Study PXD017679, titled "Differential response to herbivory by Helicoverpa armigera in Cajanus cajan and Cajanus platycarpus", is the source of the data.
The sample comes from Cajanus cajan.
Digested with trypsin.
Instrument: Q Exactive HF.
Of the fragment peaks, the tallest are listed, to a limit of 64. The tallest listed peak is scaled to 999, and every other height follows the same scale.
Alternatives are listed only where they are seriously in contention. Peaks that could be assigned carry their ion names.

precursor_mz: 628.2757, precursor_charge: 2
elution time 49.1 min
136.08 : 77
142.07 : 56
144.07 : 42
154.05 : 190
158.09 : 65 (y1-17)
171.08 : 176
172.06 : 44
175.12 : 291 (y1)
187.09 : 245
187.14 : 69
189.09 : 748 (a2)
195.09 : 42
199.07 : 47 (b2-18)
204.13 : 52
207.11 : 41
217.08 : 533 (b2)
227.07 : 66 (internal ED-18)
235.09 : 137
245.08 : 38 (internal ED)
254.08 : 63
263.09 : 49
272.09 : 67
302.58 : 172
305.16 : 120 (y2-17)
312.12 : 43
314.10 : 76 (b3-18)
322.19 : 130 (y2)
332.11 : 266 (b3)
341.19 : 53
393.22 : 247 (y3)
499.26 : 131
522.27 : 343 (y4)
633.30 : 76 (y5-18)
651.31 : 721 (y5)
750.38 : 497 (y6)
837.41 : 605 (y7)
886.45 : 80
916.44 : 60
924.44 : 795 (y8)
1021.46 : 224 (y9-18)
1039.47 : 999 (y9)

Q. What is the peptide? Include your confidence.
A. SEDSSVEEAFR (0.99)

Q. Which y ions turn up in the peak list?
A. y1, y2, y3, y4, y5, y6, y7, y8 and y9.

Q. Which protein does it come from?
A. FAD-binding domain-containing protein (KK1_049520, A0A151UEC4), residues 378 to 388.